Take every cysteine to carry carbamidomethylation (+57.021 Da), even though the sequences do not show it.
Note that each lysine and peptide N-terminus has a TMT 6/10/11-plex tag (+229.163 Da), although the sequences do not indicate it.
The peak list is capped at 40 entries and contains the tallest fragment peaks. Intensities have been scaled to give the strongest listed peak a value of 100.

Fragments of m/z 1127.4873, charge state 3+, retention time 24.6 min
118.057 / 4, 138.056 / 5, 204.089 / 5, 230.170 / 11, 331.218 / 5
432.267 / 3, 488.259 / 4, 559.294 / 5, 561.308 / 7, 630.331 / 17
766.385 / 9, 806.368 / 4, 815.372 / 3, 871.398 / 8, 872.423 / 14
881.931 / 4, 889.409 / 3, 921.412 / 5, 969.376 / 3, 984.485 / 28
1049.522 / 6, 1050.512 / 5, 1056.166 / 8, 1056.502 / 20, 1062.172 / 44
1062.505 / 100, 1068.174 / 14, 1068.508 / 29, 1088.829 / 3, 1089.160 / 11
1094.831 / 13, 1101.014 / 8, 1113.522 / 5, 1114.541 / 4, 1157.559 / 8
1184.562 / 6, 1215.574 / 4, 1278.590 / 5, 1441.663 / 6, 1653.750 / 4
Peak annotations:
mz,ion
488.259,y5
559.294,y6
630.331,y7
984.485,y10
1113.522,y11
1184.562,y12
1441.663,y14
1653.750,y16
1049.522,y18++
1157.559,y20++
331.218,b1
432.267,b2
561.308,b3
969.376,b7-H3PO4
815.372,b11-H3PO4++
921.412,b13-H3PO4++
1094.831,prec-H3PO4+++
230.170,cleaved tag
Best candidate: TTES[Phospho]GS[Phospho]DSESKPDQEAEPQEAAGAQGR (prob. 40%); else TTES[Phospho]GSDS[Phospho]ESKPDQEAEPQEAAGAQGR (prob. 35%); else TTESGS[Phospho]DS[Phospho]ESKPDQEAEPQEAAGAQGR (prob. 15%)
Source protein: Band 4.1-like protein 3 (EPB41L3, Q9Y2J2)
Location: 2-28
Organism: Homo sapiens
Measured neutral mass: 3379.440 Da

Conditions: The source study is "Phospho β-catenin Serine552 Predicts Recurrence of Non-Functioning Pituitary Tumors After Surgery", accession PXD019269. Organism of origin: Homo sapiens. Sample conditions: material: pituitary tumour tissue; clinical group: non-functioning pituitary tumour; extract: TiO2 phosphopeptide enrichment; tmt channels: non-invasive/non-recurrent (126), invasive (127, 129), recurrent (130); fraction: bRPLC fraction 8. Proteins were proteolysed with trypsin. Instrument = LTQ Orbitrap; fragmentation = HCD.